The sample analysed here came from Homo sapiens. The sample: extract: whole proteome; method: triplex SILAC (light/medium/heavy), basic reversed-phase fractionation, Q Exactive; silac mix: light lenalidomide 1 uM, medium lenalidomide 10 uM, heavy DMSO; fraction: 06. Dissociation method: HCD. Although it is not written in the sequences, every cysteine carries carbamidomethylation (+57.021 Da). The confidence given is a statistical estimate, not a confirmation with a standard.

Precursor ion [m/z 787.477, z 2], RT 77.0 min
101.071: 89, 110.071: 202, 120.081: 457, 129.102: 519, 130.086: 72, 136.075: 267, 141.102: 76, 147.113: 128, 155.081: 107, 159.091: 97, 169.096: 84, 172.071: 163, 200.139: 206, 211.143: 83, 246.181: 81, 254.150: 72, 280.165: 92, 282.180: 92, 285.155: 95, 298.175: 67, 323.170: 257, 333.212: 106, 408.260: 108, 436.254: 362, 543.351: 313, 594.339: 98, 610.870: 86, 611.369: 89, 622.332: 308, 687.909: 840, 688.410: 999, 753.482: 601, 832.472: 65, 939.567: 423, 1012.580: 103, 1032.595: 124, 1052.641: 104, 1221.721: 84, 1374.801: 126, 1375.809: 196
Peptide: AKPGPALWPLPLSVK
Estimated probability: 0.99
Alternative assignments: nothing close
Mods: none | Elemental formula: C77H124N18O17 | Monoisotopic mass: 1572.9392 Da | Share of listed intensity explained: 73% | Bond coverage: 9 of 14 | Neutral mass: 1572.939 Da | Stretches of unproven order: A1-K2, P3-G4, P5-A6, P9-L10, P11-L12
Matched peaks:
129.102 → y1-H2O
130.086 → y1-NH3
147.113 → y1
159.091 → immonium W
200.139 → b2
246.181 → y2
280.165 → b3-NH3
282.180 → internal PAL
298.175 → internal PLS
323.170 → internal PGPA
333.212 → y3
436.254 → internal PGPAL
543.351 → y5
610.870 → y11 2+
611.369 → y11 2+ iso1
622.332 → internal PGPALW
687.909 → y13 2+
688.410 → y13 2+ iso1
753.482 → y7
939.567 → y8
1052.641 → y9
1374.801 → y13
1375.809 → y13 iso1